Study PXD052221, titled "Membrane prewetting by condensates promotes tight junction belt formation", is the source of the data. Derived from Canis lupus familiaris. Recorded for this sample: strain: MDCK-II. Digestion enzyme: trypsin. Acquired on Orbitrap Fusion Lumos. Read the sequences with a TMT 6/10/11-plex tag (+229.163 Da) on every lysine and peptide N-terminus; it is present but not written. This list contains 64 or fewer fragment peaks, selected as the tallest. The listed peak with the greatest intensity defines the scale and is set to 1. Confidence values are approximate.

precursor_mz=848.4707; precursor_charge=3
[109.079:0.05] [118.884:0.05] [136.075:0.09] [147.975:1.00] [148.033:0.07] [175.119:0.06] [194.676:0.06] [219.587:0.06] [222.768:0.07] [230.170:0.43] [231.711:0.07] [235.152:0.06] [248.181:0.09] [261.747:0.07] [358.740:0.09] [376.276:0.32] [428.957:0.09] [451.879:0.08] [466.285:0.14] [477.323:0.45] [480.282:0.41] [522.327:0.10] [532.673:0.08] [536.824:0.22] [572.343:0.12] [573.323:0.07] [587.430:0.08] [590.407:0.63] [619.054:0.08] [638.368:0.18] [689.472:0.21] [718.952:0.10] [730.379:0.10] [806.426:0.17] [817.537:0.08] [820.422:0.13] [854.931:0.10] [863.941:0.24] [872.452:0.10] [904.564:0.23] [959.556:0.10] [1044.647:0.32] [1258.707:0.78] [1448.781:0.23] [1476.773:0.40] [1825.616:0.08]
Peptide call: KEENLADW(diox)YSQVITK
Conf.: 0.90
Other contenders: none
Mods: dioxidation on W8; Theoretical neutral mass: 2542.3888 Da; Precursor mass error: +0.6 ppm; Bond coverage: 13 of 14; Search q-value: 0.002; From protein: Bifunctional glutamate/proline--tRNA ligase (EPRS1, A0A8P0SFT2); Residues: 1017-1031; Order not fixed by the main ion series: E3-N4
Peak labels:
136.075	imm Y
230.170	whole tag
358.740	b2^2
376.276	y1
477.323	y2
480.282	b4^2
536.824	b5^2
572.343	b6^2
587.430	b1
590.407	y3
689.472	y4
730.379	b8-17^2
817.537	y5
820.422	b9^2
854.931	b10-18^2
863.941	b10^2
904.564	y6
959.556	b4
1258.707	b7
1448.781	a8
1476.773	b8